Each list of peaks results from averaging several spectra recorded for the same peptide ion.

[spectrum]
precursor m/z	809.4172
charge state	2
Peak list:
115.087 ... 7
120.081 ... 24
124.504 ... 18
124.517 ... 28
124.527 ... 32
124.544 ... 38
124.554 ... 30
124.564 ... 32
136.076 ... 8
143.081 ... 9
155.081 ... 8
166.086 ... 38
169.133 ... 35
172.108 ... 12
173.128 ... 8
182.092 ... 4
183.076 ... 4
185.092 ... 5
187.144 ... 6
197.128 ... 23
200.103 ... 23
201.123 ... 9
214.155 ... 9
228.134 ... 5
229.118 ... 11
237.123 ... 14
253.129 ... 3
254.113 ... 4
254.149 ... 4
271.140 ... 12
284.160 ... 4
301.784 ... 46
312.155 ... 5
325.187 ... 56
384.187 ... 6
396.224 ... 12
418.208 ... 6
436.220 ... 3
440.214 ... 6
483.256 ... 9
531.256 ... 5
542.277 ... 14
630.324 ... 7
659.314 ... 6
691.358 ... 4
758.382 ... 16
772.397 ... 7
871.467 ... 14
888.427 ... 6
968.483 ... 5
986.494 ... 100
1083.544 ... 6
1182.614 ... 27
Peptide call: VPGTQFQLDPVQAAF
Estimated confidence: 98%
Chemical formula: C75H112N18O22; Share of listed intensity explained: 53%; Cleavages seen: 11 of 14; Taxon: Escherichia coli; Residues whose order the peaks leave open: V1-P2, T4-Q5, Q12-A13
Annotation: 120.081 is F immonium, 166.086 is y1, 169.133 is a2, 197.128 is b2, 237.123 is y2, 254.149 is b3, 271.140 is internal QAA, 312.155 is internal DPV, 325.187 is internal PVQ, 384.187 is internal PGTQ, 396.224 is internal PVQA, 418.208 is y4-H2O, 436.220 is y4, 440.214 is internal DPVQ, 483.256 is b5, 531.256 is internal PGTQF, 630.324 is b6, 659.314 is internal PGTQFQ, 758.382 is b7, 871.467 is b8, 968.483 is b9-H2O, 986.494 is b9, 1083.544 is b10, 1182.614 is b11

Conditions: Sample from Escherichia coli. The peptide ions were fragmented by HCD.